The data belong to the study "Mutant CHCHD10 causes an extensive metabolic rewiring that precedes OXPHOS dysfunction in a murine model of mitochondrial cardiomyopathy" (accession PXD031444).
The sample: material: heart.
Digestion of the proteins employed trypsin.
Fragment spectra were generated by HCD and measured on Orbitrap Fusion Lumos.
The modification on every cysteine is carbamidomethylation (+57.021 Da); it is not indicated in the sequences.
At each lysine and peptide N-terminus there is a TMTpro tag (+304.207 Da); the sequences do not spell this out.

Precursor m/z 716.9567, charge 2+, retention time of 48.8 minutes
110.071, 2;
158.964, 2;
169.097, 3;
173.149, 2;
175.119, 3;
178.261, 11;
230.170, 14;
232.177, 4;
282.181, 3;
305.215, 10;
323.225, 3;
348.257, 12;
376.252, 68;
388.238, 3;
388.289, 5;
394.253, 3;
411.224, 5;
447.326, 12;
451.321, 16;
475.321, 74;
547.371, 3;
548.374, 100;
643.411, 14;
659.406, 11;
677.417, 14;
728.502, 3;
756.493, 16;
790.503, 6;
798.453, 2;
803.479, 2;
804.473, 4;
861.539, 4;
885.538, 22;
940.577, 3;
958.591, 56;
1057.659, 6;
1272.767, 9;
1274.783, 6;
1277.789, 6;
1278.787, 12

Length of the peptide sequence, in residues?
It has 8 residues.

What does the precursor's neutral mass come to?
1431.899 Da; that is (m/z − 1.00728) times 2.

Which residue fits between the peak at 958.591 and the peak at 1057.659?
With a residue mass of 99.068, valine (V) matches the gap of 99.068.

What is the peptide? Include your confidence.
AVPAIEPK, probability 99%

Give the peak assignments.
y2 (548.37); b2 (475.32); b1 (376.25); y6 (958.59); b6 (885.54); y1 (451.32); b5 (756.49); b4 (643.41); y3 (677.42); a1 (348.26); a2 (447.33); y3-H2O (659.41); intact tag (305.22); y4 (790.50); y7 (1057.66); int(PAIE) (411.22); y5 (861.54); int(PAI) (282.18); a5 (728.50); y6-H2O (940.58); int(PA) (169.10)

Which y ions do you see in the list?
y1, y2, y3, y4, y5, y6 and y7.